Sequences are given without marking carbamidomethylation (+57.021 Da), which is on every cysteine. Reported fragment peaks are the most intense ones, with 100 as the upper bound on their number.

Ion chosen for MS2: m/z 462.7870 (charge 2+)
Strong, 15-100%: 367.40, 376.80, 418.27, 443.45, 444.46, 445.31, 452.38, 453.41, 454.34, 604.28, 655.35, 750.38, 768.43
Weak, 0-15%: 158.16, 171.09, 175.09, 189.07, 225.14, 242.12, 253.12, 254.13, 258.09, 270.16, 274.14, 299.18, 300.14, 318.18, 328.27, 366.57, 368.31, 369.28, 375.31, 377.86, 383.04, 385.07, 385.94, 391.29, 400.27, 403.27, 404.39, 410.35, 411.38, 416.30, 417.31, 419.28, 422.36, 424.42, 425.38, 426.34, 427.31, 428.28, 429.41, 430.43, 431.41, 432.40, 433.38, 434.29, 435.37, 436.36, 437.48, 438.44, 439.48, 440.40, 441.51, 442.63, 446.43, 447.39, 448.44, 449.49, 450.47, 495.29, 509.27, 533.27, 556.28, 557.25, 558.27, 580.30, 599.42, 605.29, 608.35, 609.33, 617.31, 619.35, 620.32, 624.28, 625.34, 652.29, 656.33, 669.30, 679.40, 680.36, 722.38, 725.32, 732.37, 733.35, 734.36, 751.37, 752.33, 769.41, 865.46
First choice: RLPAAVAAR
How sure: 99%
Other candidates: nothing close
Modified residues: none | Theoretical neutral mass: 923.5665 Da | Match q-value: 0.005 | Precursor neutral mass: 923.559 Da
Ions assigned: 175.09 (y1 +R), 416.30 (y4 +VAA), 655.35 (y7 +PAA), 768.43 (y8 +L), 270.16 (b2 +RL), 509.27 (b5 +PAA), 608.35 (b6 +V), 679.40 (b7 +A), 750.38 (b8 +A), 299.18 (y3-H2O), 300.14 (y3-NH3), 253.12 (b2-NH3), 733.35 (b8-NH3), 242.12 (a2), 609.33 (b6 13C), 656.33 (y7 13C), 680.36 (b7 13C), 734.36 (b8-NH3 13C), 769.41 (y8 13C)

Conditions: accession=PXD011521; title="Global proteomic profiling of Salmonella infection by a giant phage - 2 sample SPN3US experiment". Enzymatic digestion was performed using trypsin. Instrument for these spectra: LTQ Orbitrap Velos. Fragments were measured at unit resolution, so match them within 0.5 m/z.